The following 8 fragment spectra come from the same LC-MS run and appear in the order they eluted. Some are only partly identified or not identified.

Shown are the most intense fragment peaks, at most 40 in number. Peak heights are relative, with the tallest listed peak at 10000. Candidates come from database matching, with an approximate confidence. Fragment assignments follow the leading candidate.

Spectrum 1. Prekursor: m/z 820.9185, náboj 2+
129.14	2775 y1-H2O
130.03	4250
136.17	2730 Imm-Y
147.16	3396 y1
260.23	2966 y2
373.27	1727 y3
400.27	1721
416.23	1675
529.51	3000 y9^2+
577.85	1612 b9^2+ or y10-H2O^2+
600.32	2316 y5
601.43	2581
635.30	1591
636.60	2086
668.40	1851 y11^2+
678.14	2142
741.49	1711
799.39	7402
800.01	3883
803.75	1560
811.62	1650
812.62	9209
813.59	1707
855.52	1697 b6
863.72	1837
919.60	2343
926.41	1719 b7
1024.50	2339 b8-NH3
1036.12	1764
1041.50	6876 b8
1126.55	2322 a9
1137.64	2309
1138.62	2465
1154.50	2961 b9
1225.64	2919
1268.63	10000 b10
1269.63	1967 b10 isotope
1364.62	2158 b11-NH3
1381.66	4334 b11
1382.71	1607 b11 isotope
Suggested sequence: (carb)-VYYDRDADLNLIK
Estimated confidence: probable
Also possible: none found
Intensity explained: 52%
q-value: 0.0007

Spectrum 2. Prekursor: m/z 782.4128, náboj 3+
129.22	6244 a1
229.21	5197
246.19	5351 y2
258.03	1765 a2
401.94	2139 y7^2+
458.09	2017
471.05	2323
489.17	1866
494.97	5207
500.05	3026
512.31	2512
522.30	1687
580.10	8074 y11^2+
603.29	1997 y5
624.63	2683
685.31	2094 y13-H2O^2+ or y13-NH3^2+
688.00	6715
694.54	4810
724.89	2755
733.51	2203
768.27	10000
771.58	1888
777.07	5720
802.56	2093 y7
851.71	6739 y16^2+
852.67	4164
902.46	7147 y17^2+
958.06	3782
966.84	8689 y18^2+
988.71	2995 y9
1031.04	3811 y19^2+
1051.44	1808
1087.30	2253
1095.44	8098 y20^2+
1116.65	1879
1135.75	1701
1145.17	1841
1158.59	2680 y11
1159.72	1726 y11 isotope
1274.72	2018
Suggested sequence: (carb)-IEKETTTIIDGLGEKADIEAR
Estimated confidence: uncertain
Also possible: IEK(carb)ETTTIIDGLGEKADIEAR (outside chance)
The doubt is over which residue is modified.

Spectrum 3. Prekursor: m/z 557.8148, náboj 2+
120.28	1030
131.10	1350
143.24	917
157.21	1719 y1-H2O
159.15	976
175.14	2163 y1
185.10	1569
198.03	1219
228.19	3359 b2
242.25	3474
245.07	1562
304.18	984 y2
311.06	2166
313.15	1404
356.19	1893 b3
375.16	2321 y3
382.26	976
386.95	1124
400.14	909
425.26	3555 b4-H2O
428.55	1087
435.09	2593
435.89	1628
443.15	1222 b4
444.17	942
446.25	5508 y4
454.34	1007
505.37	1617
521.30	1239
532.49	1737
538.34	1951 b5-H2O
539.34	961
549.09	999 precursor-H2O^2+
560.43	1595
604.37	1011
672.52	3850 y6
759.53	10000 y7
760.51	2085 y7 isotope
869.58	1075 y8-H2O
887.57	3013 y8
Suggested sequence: (carb)-ALQSILAAER
Estimated confidence: probable
Also possible: none found
Intensity explained: 57%
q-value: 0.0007

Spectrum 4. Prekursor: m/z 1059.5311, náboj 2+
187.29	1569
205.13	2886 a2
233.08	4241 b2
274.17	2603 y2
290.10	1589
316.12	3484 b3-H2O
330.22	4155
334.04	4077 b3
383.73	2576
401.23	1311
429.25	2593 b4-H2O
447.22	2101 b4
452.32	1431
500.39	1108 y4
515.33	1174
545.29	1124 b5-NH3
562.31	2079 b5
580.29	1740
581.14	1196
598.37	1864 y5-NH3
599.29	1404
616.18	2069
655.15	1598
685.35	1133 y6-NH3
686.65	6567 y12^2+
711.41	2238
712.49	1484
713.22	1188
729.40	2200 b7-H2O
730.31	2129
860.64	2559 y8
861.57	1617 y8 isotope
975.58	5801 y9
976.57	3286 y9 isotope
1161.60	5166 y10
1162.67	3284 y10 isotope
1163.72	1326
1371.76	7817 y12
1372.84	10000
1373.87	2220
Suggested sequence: TMTIDGQPIWN(deam)GTSDLIVR
Estimated confidence: probable
Also possible: none found
Intensity explained: 61%
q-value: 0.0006

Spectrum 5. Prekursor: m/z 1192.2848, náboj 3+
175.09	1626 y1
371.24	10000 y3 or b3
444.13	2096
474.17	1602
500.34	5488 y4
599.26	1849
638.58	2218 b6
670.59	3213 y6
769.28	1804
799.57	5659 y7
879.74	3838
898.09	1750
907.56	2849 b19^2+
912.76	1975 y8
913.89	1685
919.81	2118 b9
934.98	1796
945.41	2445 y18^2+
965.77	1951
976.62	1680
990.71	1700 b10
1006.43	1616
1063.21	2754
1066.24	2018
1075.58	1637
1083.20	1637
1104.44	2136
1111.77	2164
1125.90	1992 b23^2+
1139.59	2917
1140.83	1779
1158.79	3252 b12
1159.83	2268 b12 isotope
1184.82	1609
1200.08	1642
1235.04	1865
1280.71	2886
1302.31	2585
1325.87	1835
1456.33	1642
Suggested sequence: RLTPVAPSPAPAPETAEAGYDASAIEVLEGLEPVR isolated at M+1
Estimated confidence: probable
Also possible: none found
Intensity explained: 47%
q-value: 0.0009

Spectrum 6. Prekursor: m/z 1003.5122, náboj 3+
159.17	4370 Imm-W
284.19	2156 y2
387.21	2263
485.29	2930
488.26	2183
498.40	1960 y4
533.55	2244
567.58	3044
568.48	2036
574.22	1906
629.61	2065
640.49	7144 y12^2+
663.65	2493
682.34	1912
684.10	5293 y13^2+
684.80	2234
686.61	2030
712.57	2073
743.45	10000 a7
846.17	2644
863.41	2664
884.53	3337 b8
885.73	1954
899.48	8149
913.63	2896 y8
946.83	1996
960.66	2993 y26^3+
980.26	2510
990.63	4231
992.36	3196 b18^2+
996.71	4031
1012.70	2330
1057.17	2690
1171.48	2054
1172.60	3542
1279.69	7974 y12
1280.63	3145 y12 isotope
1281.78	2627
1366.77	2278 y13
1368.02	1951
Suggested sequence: EK(carb)ANDLGIIC(cam)SVWLSPGVIQAESVDHK
Estimated confidence: outside chance
Also possible: (carb)-EKANDLGIIC(cam)SVWLSPGVIQAESVDHK (outside chance)
The doubt is over which residue is modified.

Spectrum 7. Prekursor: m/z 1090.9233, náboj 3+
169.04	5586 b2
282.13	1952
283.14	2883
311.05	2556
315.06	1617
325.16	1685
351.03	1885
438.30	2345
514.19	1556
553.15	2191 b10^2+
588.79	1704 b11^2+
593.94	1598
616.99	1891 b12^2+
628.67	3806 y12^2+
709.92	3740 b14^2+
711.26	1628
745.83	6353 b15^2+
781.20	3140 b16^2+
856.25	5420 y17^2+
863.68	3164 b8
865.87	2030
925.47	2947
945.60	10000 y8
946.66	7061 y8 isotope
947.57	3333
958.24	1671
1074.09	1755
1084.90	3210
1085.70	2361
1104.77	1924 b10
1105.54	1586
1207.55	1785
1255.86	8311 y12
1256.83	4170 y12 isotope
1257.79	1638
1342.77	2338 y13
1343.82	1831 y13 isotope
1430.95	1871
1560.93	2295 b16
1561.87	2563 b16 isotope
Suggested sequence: PATTLHELIQAGADAAPALSSPGGVPLTFQALR
Estimated confidence: probable
Also possible: none found
Intensity explained: 64%

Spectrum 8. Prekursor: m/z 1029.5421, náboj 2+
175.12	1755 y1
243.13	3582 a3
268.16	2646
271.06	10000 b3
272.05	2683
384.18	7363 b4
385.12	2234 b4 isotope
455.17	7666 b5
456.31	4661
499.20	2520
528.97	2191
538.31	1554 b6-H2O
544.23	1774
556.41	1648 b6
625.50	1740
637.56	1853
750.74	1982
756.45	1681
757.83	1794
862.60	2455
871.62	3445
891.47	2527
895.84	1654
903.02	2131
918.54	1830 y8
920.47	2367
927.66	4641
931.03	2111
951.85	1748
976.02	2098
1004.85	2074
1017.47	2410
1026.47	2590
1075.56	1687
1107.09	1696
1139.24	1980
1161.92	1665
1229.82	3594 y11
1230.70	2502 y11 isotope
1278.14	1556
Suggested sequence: (carb)-GAVIATSDAPLTLTDSLDVR
Estimated confidence: uncertain
Also possible: none found

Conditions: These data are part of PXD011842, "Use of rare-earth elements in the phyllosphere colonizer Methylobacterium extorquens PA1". The sample was prepared from Methylorubrum extorquens PA1. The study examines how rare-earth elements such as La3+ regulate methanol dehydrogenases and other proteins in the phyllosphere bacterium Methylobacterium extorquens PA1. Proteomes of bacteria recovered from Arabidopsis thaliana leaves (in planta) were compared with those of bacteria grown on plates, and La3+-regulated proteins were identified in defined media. Recorded for this sample: strain: PA1; material: bacterial cells. Digested with trypsin. These are HCD spectra acquired on Orbitrap Fusion. Expect fragment mass errors of up to 0.5 m/z.